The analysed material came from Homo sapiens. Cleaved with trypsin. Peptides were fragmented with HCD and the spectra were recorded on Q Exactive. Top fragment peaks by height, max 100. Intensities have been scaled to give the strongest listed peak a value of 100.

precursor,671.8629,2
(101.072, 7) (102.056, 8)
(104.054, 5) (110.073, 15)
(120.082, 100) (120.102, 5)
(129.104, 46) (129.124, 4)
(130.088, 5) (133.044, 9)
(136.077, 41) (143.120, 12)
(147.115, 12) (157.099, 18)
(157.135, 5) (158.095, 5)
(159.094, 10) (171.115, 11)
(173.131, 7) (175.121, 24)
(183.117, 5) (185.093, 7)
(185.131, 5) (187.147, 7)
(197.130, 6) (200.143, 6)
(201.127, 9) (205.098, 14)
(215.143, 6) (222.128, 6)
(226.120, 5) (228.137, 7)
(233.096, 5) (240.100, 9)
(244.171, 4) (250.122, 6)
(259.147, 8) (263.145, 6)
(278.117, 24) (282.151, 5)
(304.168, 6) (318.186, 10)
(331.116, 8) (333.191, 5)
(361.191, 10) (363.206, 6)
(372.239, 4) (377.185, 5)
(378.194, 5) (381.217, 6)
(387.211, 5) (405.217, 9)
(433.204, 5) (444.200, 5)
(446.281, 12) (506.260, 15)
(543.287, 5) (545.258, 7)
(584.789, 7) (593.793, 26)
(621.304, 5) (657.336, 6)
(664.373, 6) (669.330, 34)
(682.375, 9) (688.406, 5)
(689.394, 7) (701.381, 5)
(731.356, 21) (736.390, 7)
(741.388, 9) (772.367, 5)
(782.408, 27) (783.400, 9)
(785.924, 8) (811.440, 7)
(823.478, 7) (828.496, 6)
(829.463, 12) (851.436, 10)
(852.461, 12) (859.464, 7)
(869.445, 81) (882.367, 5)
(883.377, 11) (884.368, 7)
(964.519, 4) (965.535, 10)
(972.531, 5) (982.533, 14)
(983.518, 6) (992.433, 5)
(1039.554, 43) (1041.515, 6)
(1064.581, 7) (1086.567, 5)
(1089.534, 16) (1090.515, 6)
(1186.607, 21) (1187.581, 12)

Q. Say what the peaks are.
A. y1 +R = 175.121, y3 +TE = 405.217, y4 +T = 506.260, y5 +Y = 669.330, y6 +L = 782.408, y7 +S = 869.445, y8 +L = 982.533, y10 +FG = 1186.607, b2 +GV = 157.099, b3 +F = 304.168, b4 +G = 361.191, b10 = 1039.554, y1-NH3 = 158.095, y7-H2O = 851.436, y8-H2O = 964.519, b6-H2O = 543.287, a2 = 129.104, internal GL-CO = 143.120, internal GL = 171.115, internal LS-CO = 173.131, internal LS-H2O = 183.117, internal LS = 201.127, internal FG = 205.098, internal FGL = 318.186, Imm-E = 102.056, Imm-F = 120.082, Imm-Y = 136.077

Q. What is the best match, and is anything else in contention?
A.
1) GVFGLSLYTTER (almost certain, 99%)

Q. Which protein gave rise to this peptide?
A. Transformer-2 protein homolog alpha (TRA2A, Q13595), residues 122 to 133 (other genes whose proteins hold it: 1).

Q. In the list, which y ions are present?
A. y1, y3, y4, y5, y6, y7, y8 and y10.